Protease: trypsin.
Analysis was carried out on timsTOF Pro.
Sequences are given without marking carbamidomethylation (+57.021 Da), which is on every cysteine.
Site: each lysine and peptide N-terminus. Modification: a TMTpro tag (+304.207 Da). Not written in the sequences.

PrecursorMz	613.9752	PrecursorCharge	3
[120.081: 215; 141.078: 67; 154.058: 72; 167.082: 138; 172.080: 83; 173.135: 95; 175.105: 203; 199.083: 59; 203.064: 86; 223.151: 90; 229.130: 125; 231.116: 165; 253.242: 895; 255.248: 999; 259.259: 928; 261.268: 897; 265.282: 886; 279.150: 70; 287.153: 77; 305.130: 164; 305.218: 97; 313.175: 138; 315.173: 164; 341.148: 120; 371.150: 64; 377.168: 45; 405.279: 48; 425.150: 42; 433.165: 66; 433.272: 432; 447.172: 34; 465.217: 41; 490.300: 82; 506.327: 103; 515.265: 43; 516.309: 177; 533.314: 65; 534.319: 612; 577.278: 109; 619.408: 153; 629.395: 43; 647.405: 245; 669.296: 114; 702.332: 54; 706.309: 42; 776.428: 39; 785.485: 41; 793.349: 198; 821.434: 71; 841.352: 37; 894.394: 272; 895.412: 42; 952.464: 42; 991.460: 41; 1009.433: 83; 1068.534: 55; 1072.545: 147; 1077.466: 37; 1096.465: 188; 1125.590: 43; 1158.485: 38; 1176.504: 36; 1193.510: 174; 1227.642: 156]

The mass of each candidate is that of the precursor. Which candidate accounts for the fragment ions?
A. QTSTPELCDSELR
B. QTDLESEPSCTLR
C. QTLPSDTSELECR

QTLPSDTSELECR, option C. The b and y ions that match come to 2 for A, 2 for B and 10 for C.

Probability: 0.99
Explained peaks: 577.278 (y4); 706.309 (y5); 793.349 (y6); 894.394 (y7); 1009.433 (y8); 1096.465 (y9); 1193.510 (y10); 433.272 (b1); 534.319 (b2); 647.405 (b3); 447.172 (y3-NH3); 1176.504 (y10-NH3); 516.309 (b2-H2O); 629.395 (b3-H2O); 405.279 (a1); 506.327 (a2); 619.408 (a3)